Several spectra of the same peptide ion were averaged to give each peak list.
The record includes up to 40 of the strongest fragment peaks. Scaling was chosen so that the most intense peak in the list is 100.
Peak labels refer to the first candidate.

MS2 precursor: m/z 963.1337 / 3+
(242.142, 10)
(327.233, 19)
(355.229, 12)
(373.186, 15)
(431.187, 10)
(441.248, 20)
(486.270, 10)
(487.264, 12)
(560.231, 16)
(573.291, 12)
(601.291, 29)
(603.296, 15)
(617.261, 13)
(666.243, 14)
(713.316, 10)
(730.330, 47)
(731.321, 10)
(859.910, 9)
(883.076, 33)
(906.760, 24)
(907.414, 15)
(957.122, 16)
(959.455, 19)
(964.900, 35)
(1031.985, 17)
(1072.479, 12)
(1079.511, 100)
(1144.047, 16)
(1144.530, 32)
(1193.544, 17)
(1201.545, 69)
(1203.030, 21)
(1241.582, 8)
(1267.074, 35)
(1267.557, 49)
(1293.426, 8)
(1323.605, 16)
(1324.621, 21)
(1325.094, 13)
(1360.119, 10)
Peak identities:
m/z 1079.51: y(19)^2
m/z 1201.55: y(21)^2
m/z 1267.07: y(22)^2
m/z 1323.61: y(23)^2
m/z 355.23: b(4)
m/z 486.27: b(5)
m/z 601.29: b(6)
m/z 730.33: b(7)
m/z 1072.48: b(11)
m/z 327.23: a(4)
m/z 573.29: a(6)
m/z 957.12: precursor-18^3
m/z 431.19: int(ALMD)
m/z 731.32: b(7) isotope
m/z 1267.56: y(22)^2 isotope
Ranked matches: {"GIALMDEPSGTVWRPC[+57.0215]EPEGPHPLNK": 0.60, "something unlisted": 0.40}

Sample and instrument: The sample was sourced from Zea mays. For these spectra the fragmentation method was CID.